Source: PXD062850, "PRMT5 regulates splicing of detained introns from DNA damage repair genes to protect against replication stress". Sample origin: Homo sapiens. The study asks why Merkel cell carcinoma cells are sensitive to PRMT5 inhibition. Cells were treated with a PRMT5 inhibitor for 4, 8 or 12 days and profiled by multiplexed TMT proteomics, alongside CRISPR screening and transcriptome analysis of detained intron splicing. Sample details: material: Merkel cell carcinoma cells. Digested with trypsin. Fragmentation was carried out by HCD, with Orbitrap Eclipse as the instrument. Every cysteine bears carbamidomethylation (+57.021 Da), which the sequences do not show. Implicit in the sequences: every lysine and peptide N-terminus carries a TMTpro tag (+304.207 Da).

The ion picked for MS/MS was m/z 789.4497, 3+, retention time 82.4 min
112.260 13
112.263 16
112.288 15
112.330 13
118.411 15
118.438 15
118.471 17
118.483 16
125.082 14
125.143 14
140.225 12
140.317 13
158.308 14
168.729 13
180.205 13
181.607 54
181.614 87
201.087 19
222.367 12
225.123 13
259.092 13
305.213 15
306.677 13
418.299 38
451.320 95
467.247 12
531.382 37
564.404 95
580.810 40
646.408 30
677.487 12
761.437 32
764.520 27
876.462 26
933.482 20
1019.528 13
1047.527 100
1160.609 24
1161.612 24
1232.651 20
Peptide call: LLDDN[Deamidated]GNIAEELSILK, probability 0.99
Modifications: deamidation on N5 | Elemental formula: C92[13C]14H178N20[15N]4O35 | Theoretical neutral mass: 2365.3238 Da | Explained intensity: 57% | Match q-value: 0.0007 | Protein match: Selenoprotein F (SELENOF, O60613) | Position in protein: 133-148 | Organism: Homo sapiens | Neutral mass: 2365.327 Da
Assignments:
b7: 1047.53
y2: 564.40
y1: 451.32
b1: 418.30
b2: 531.38
b4: 761.44
b3: 646.41
y4: 764.52
b5: 876.46
b8: 1160.61
b8 13C: 1161.61
b6: 933.48
int AE: 201.09
tag ion: 305.21
a7: 1019.53
int EE: 259.09
y3: 677.49